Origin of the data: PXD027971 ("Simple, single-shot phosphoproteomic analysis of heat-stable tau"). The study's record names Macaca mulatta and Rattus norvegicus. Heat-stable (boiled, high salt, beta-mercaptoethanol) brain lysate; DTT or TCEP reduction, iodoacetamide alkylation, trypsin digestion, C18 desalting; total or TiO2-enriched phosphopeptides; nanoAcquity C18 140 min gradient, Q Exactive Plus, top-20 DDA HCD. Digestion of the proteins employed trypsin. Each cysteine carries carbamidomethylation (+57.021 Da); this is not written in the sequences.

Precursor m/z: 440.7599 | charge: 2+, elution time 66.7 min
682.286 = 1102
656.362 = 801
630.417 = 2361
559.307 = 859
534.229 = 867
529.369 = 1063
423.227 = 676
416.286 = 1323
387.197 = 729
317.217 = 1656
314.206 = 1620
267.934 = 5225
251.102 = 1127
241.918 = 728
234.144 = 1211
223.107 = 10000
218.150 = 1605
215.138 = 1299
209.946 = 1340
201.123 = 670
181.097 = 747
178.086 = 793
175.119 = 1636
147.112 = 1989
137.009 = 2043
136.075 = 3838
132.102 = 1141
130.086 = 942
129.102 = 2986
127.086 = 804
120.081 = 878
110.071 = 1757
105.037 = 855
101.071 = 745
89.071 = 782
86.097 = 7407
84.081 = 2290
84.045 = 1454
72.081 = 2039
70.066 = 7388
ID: SYTLVVAK
Probability: 0.99
Also possible: n/a
Mods: none
Molecular formula: C41H69N9O12
Calculated monoisotopic mass: 879.5066 Da
Precursor mass error: -1.5 ppm
Share of listed intensity explained: 56%
Bonds covered: 6 of 7
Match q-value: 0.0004
Precursor neutral mass: 879.505 Da
Order taken from the database: S1-Y2
Fragment ions: 147.112: y1, 218.150: y2, 317.217: y3, 416.286: y4, 529.369: y5, 630.417: y6, 251.102: b2, 129.102: y1-H2O, 130.086: y1-NH3, 201.123: y2-NH3, 223.107: a2, 215.138: internal TL, 314.206: internal TLV, 72.081: Imm-V, 84.081: Imm-K-NH3, 86.097: Imm-L/I, 136.075: Imm-Y